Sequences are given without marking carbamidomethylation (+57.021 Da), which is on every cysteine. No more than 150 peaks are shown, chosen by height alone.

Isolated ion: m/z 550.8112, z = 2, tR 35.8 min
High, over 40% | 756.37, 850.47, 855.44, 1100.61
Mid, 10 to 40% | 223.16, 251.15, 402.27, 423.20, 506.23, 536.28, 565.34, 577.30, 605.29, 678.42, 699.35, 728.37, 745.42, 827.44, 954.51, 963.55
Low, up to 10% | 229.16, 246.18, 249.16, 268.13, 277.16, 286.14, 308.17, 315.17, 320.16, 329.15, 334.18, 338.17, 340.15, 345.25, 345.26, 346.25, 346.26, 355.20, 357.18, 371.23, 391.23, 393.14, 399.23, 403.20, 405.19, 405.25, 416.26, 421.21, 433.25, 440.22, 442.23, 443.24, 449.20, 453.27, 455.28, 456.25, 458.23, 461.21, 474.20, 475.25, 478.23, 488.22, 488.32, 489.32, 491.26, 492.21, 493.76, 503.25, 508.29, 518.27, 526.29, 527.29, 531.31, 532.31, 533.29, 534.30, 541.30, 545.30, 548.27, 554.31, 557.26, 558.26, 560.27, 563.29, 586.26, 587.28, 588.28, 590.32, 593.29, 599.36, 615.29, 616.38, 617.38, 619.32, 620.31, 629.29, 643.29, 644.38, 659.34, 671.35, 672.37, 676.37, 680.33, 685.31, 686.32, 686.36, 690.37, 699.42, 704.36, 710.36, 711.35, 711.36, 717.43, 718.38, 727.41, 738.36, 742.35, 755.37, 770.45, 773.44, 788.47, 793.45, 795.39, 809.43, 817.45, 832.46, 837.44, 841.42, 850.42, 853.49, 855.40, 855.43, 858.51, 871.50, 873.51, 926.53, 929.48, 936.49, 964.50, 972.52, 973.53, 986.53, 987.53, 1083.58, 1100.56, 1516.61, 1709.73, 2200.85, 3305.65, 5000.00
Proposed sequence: HIGDIYGVVK
Confidence: 0.99
Calculated monoisotopic mass: 1099.6026 Da; Mass error: +4.8 ppm; Matched intensity: 64%; Cleavages seen: 9 of 9; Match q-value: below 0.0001; Stretches of unproven order: none
Peak annotations:
y8 850.47
b7 756.37
parent 1100.61
b8 855.44
y9 963.55
b5 536.28
a8 827.44
b4 423.20
a2 223.16
y5 565.34
y6 678.42
y4 402.27
b9 954.51
b6 699.35
b2 251.15
a7 728.37
a5 508.29
y2 246.18
int(GDIY) 449.20
y7 793.45
b5-H2O 518.27
int(IGD) 286.14
b7-H2O 738.36
int(IYG) 334.18
y8-H2O 832.46
y3 345.25
b3 308.17
int(IYGV) 433.25
b9-H2O 936.49
int(IY) 277.16
int(IY-CO) 249.16
b4-H2O 405.19

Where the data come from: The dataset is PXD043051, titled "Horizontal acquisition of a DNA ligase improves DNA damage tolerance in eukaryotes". Origin (species): Adineta vaga. Sample conditions: material: whole animal soluble protein extract. Protein cleavage by trypsin. MS used: timsTOF Pro.